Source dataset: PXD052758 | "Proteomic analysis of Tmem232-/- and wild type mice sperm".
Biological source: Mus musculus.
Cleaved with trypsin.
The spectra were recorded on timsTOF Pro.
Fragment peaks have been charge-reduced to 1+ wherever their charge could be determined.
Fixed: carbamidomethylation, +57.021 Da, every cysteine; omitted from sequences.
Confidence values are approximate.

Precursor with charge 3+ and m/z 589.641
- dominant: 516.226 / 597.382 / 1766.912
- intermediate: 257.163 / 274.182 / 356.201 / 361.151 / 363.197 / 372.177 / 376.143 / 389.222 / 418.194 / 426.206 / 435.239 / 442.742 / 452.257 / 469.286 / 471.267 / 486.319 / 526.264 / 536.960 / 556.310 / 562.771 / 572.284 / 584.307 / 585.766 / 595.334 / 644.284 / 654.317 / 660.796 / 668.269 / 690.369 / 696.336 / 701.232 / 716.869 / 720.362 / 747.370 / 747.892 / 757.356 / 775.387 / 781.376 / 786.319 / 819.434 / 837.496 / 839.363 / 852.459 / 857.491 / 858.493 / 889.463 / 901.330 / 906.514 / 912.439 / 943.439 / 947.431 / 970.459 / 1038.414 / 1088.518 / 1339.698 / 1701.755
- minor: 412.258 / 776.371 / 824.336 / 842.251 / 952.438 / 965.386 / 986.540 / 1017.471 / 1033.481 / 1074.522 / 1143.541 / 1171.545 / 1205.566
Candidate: RAQLKPYEQTYDVR
Estimated confidence: firm, 99%
Could also be: n/a
Molecular formula: C78H123N23O24
Explained intensity: 36%
Backbone bonds with an ion: 7 of 13
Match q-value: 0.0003
From protein: Sperm-associated microtubule inner protein 5 (Spmip5, Q9CQT6)
Location: 146-159
Organism: Mus musculus
Fragment assignments: 257.163 y2-NH3 | 356.201 b3 | 389.222 y3 | 452.257 b4-NH3 | 469.286 b4 | 585.766 y9^2 | 597.382 b5 | 747.370 b12^2 | 781.376 y6 | 857.491 b7 | 986.540 b8 | 1766.912 p